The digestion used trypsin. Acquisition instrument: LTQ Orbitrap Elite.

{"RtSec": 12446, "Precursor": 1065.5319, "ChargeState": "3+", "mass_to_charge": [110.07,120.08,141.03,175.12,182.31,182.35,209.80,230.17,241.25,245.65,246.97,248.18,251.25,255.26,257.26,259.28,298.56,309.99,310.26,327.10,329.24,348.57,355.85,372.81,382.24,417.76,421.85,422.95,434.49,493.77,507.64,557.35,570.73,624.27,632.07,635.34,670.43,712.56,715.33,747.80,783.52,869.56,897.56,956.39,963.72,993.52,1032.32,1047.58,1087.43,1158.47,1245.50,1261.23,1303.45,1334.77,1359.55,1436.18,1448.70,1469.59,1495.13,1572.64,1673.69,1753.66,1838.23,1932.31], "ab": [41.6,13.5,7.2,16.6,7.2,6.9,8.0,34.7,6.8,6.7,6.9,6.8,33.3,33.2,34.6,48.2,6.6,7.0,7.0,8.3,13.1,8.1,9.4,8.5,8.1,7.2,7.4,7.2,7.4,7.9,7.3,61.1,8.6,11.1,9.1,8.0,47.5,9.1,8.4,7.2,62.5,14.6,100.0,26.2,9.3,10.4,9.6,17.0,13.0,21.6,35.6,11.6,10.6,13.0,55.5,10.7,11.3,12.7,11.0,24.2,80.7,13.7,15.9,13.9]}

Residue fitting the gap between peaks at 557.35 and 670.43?
A gap of 113.08 fits leucine or isoleucine (L/I), residue mass 113.08.

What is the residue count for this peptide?
Residue count: 28.

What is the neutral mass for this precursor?
The m/z less the proton mass (1.00728), all multiplied by 3, is 3193.574 Da.

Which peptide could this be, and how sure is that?
  [TMT6plex]-VLDLLNHSLSSITNVNSAMSNMSSSGMR, probability 99%

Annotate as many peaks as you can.
897.56 b6, 1673.69 y16, 783.52 b5, 557.35 b3, 1359.55 y13, 670.43 b4, 110.07 imm. H, 1245.50 y12, 230.17 tag ion, 956.39 y9, 1572.64 y15, 1158.47 y11, 175.12 y1, 869.56 a6, 329.24 b1, 1087.43 y10, 624.27 y6, 570.73 y11-H2O^2

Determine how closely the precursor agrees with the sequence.
The m/z calculates to 1065.5317, so the error is +0.2 ppm.

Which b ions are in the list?
b1, b3, b4, b5 and b6.

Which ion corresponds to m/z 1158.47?
You are looking at y11 at m/z 1158.47, which corresponds to the last 11 residues (AMSNMSSSGMR), charge 1+.

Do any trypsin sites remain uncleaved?
No missed sites.